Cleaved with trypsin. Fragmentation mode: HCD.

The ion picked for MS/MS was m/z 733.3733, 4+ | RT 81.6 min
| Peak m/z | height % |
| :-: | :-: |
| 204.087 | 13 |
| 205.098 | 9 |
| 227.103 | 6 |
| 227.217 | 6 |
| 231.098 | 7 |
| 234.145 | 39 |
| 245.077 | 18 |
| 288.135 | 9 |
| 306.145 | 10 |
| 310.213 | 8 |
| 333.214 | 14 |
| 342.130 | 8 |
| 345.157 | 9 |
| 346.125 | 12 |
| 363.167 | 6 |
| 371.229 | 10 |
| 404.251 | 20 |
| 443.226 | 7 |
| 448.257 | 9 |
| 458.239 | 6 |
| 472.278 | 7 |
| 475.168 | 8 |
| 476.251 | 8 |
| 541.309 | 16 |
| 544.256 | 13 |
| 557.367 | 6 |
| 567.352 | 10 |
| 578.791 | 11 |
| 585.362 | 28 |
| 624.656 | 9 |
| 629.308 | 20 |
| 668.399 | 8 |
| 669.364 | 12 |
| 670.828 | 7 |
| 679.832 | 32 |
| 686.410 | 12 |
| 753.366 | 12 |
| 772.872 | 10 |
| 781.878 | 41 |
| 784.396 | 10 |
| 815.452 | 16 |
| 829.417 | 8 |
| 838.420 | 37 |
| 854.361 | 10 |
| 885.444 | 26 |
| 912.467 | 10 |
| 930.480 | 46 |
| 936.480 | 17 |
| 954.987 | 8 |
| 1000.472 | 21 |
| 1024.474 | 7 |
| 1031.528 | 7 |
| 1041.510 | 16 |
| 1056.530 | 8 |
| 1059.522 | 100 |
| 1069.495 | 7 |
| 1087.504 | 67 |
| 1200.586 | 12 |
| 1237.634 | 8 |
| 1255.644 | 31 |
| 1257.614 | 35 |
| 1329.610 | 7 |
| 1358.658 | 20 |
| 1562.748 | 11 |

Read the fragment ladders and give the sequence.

Converting the precursor at m/z 733.3733 (4+) to neutral mass gives 2929.464 Da.

y ladder as read from the C-terminus, with water plus a proton (19.018) as the base:
y2 234.145: +215.127 = perhaps K + S (order unknown)
y3 333.214: +99.069 = V
y4 404.251: +71.037 = A
y5 541.309: +137.058 = H
y6 669.364: +128.055 = Q
y7 784.396: +115.032 = perhaps D
y8 885.444: +101.048 = T
y9 1000.472: +115.028 = D
y10 1087.504: +87.032 = S
y11 1200.586: +113.082 = L/I
y12 1257.614: +57.028 = G
y13 1358.658: +101.044 = T
y15 1562.748: +204.090 = perhaps F + G (order unknown)
Last y ion to whole peptide (MH+): 1367.72 = a gap (residues unknown)

b fragments, read from the N-terminus, starting with one proton (1.007):
b ion 371.229: +370.222 = a gap (residues unknown)
b ion 472.278: +101.049 = T
b ion 585.362: +113.084 = L/I
b ion 686.410: +101.048 = T
b ion 815.452: +129.042 = E
b ion 930.480: +115.028 = D
b ion 1059.522: +129.042 = E
b ion 1255.644: +196.122 = perhaps P + V (order unknown)

The complement of y 1562.748 lies 113.09 from b 1255.644: L/I

Combined: <370.222>TLTEDE<196.122>L<204.090>TGLSDT<115.032>QHAV<215.127>. These steps give only the mass of each gap. L stands for leucine or isoleucine, which have the same mass.

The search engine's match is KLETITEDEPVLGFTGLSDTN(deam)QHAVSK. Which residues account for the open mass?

KLE accounts for the 370.222 gap (calc. 370.222).
PV accounts for the 196.122 gap (calc. 196.121).
GF accounts for the 204.090 gap (calc. 204.090).
N(deam) accounts for the 115.032 gap (calc. 115.027).
SK accounts for the 215.127 gap (calc. 215.127).
Whole peptide: calculated 2929.456 Da, measured 2929.464.

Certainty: strong
Next best: KLETITEDEPVLGFTGLSDTNQ(deam)HAVSK (very weak)
Labelled peaks for the leading candidate: 205.10 is internal GF, 227.10 is internal EP, 231.10 is internal ET, 234.15 is y2, 245.08 is internal ED, 288.14 is internal GFT-H2O, 306.15 is internal GFT, 310.21 is internal PVL, 333.21 is y3, 342.13 is internal DEP, 346.13 is internal TED, 363.17 is internal GFTG, 371.23 is b3, 404.25 is y4, 443.23 is y8++, 472.28 is b4, 475.17 is internal TEDE, 541.31 is y5, 544.26 is y10++, 557.37 is a5, 567.35 is b5-H2O, 578.79 is b10++, 585.36 is b5, 624.66 is y18+++, 629.31 is y12++, 668.40 is b6-H2O, 669.36 is y6, 670.83 is y13-H2O++, 679.83 is y13++, 686.41 is b6, 753.37 is y14++, 772.87 is y15-H2O++, 781.88 is y15++, 784.40 is y7, 815.45 is b7, 829.42 is y16-H2O++, 838.42 is y16++, 885.44 is y8, 912.47 is b8-H2O, 930.48 is b8, 936.48 is y18++, 1000.47 is y9, 1031.53 is a9, 1041.51 is b9-H2O, 1059.52 is b9, 1069.50 is y10-H2O, 1087.50 is y10, 1200.59 is y11, 1237.63 is b11-H2O, 1255.64 is b11, 1257.61 is y12, 1358.66 is y13, 1562.75 is y15